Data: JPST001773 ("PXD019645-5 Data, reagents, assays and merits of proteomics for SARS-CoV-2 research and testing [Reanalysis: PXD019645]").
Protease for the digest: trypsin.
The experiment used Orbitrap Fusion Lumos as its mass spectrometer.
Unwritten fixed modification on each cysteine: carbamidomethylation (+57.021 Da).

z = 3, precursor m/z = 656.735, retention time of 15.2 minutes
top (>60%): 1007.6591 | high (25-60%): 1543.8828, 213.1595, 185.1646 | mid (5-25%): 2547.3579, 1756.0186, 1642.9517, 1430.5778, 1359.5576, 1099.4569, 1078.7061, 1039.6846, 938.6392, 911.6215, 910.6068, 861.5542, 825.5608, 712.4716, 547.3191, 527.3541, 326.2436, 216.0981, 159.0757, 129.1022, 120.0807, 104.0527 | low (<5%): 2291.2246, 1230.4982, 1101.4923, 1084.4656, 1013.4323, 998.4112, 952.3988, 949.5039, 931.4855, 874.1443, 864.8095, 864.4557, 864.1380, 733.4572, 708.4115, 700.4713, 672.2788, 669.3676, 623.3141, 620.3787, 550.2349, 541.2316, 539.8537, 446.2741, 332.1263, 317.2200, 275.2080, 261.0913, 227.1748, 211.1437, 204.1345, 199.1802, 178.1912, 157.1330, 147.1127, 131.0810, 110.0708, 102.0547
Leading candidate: VLLVGADNFTLLGKPLLGK
Match probability: 0.99
Other candidates: none
Formula: C93H158N22O24; Calculated mass: 1967.1819 Da; Intensity explained: 37%; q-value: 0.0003; Residues the ladder does not order: V1-L2, G5-A6, D7-F9, G13-K14, P15-L16
Matched peaks: {"147.1127": "y1", "204.1345": "y2", "317.2200": "y3", "527.3541": "y5", "712.4716": "y7", "825.5608": "y8", "938.6392": "y9", "1039.6846": "y10", "708.4115": "y13^2", "1543.8828": "y15", "1642.9517": "y16", "213.1595": "b2", "326.2436": "b3", "129.1022": "y1-H2O", "185.1646": "a2", "120.0807": "imm F"}